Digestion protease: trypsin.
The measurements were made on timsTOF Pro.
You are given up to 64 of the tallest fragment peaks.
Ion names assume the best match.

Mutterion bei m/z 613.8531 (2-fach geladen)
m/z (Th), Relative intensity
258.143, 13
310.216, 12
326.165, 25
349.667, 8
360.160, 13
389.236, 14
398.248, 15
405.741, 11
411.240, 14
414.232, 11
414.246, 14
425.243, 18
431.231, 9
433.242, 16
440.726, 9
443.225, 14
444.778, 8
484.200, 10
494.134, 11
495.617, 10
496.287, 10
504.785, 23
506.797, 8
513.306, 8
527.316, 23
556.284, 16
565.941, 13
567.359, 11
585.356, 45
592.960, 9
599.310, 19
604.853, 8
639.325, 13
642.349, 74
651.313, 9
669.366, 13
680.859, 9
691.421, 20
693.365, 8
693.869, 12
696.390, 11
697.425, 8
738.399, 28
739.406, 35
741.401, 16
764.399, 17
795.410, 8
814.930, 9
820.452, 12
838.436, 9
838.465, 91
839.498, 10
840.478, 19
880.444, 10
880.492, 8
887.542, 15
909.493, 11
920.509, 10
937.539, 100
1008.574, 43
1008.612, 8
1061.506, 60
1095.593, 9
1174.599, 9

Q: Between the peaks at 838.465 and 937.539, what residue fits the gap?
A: Peak-to-peak difference 99.074; matches valine (V), residue mass 99.068.

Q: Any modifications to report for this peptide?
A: None.

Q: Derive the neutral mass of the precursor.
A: It comes to 1225.692 Da, via (m/z − 1.00728) × 2.

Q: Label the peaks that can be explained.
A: 389.236 y4; 585.356 y6 +PV; 414.232 b4; 527.316 b5 +L; 642.349 b6 +D; 739.406 b7 +P; 838.465 b8 +V; 937.539 b9 +V; 1008.574 b10 +A; 504.785 b10²⁺; 1095.593 b11 +S; 567.359 y6-H2O; 820.452 b8-H2O; 920.509 b9-NH3; 604.853 parent-H2O²⁺; 258.143 internal VAS

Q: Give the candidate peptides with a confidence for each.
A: AKVDLDPVVASI, probability 99%

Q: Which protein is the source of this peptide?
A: OmpW family outer membrane cation channel (ompW, A0A0H3C811), residues 197 to 208.